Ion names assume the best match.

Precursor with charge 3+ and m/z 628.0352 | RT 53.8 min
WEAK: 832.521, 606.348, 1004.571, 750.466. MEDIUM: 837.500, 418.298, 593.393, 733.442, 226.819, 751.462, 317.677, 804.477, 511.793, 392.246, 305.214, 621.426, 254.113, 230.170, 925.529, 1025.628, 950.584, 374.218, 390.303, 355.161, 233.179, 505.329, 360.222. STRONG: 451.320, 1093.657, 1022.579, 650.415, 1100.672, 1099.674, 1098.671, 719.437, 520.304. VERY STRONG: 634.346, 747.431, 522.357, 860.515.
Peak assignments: 451.320 (y1 +K(tmtpro)) | 522.357 (y2 +A) | 593.393 (y3 +A) | 650.415 (y4 +G) | 751.462 (y5 +T) | 925.529 (y7 +SS) | 1022.579 (y8 +P) | 511.793 (y8²⁺) | 392.246 (b1 +(tmtpro)-S) | 520.304 (b2 +Q) | 634.346 (b3 +N) | 747.431 (b4 +I) | 860.515 (b5 +I) | 505.329 (y2-NH3) | 1004.571 (y8-H2O) | 606.348 (a3) | 719.437 (a4) | 832.521 (a5) | 305.214 (cleaved tag)
Rank 1: (tmtpro)-SQNIIPSSTGAAK(tmtpro)
P(correct): 99%
PTMs: a TMTpro tag on the N-terminus and a TMTpro tag on K13 | Calculated monoisotopic mass: 1881.0817 Da | Precursor error: +1.1 ppm | Bond coverage: 11 of 12 | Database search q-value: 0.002 | Observed mass: 1881.084 Da | Stretches of unproven order: none

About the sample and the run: The proteins were cleaved with trypsin. Tandem mass spectra were obtained on Orbitrap Fusion Lumos.